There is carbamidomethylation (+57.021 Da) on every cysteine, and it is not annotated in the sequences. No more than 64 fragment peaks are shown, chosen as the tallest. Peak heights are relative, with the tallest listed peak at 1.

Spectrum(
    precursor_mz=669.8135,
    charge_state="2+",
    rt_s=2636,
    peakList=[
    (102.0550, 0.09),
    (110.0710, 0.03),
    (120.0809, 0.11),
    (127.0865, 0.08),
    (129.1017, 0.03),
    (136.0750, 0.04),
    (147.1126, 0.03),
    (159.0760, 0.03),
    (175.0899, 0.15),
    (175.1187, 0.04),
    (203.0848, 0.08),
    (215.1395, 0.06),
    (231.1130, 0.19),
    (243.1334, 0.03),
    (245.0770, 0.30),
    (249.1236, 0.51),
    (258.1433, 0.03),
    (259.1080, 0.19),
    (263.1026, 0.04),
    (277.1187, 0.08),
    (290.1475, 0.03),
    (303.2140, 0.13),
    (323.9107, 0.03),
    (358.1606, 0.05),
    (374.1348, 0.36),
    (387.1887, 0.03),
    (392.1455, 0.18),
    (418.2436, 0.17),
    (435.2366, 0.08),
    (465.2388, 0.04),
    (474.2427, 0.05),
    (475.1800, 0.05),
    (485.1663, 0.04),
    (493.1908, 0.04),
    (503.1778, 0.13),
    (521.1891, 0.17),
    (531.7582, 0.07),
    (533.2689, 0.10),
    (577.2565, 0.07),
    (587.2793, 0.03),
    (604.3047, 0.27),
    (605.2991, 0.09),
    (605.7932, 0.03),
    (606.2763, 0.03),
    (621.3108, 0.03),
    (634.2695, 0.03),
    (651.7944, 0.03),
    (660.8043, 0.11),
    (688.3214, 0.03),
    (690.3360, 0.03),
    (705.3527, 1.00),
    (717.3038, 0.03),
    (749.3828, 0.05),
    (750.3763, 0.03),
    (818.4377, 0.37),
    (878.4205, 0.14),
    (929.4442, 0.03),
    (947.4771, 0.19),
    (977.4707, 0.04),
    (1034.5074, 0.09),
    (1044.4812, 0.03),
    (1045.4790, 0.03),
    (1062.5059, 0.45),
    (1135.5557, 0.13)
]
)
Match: EFDEITADDRK - 99%
Modified residues: none | Theoretical neutral mass: 1337.6099 Da | Precursor mass error: +1.9 ppm | Bonds covered: 9 of 10 | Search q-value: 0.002 | Source protein: Fatty acid-binding protein, adipocyte (Fabp4, P04117) | Position in protein: 70-80 | Organism: Mus musculus | Specificity: one end was not made by the enzyme | Order taken from the database: E1-F2
Assignments: {"a1": 102.0550, "Imm-F": 120.0809, "y1-H2O": 129.1017, "y1": 147.1126, "internal-IT": 215.1395, "internal-EI": 243.1334, "internal-DE": 245.0770, "a2": 249.1236, "b2-H2O": 259.1080, "internal-FD": 263.1026, "b2": 277.1187, "y2": 303.2140, "internal-DEI": 358.1606, "b3-H2O": 374.1348, "b3": 392.1455, "y3": 418.2436, "y8-H2O++": 465.2388, "y8++": 474.2427, "a4": 493.1908, "b4-H2O": 503.1778, "b4": 521.1891, "y9++": 531.7582, "y4": 533.2689, "y5-NH3": 587.2793, "y5": 604.3047, "a5": 606.2763, "b5": 634.2695, "precursor-H2O++": 660.8043, "y6-NH3": 688.3214, "y6": 705.3527, "b6-H2O": 717.3038, "y7": 818.4377, "y8": 947.4771, "y9-NH3": 1045.4790, "y9": 1062.5059}

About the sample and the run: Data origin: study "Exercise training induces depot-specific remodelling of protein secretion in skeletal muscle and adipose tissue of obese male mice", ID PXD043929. Sample source (organism): Mus musculus. Recorded for this sample: material: visceral (epididymal) adipose tissue explant secretome; treatment: exercise training; health: obese; medium: EX-CELL 325 PF CHO serum-free medium. Peptides were produced with trypsin as the protease.